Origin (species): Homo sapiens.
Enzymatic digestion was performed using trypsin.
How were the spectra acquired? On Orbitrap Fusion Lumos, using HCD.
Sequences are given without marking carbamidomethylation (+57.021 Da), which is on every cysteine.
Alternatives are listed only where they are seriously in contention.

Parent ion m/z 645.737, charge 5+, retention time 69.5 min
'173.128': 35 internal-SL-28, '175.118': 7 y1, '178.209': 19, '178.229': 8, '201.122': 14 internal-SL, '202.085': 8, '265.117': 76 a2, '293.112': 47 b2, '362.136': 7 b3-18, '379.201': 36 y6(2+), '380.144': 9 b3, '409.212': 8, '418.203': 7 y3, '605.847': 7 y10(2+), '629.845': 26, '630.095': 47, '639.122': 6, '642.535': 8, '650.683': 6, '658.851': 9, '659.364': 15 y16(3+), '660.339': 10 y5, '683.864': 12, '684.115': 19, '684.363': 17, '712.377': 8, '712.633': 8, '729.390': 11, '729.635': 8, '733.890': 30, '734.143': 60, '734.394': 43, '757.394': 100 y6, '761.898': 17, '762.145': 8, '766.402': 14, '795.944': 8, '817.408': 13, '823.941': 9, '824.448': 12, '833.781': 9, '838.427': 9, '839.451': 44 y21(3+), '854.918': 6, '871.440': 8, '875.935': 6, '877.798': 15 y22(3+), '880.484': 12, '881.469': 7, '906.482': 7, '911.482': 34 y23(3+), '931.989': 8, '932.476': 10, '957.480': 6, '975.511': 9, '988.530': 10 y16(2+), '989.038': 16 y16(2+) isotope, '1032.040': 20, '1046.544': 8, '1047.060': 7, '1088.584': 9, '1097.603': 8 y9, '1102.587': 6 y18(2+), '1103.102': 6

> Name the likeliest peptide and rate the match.
YESLTDPSKLDSGK[GG]ELHINLIPNKQDR
Confidence: 0.85
Also possible: YESLTDPSK[GG]LDSGKELHINLIPNKQDR, 0.10
The fragments leave the site open.

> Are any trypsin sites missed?
After K9 and K24; 2 in total.

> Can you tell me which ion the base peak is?
Ion: y6. m/z: 757.394. Corresponds to the last 6 residues (PNKQDR), charge 1+.

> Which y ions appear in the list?
y1, y3, y5, y6, y9, y10, y16, y18, y21, y22 and y23.

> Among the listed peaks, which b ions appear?
b2 and b3.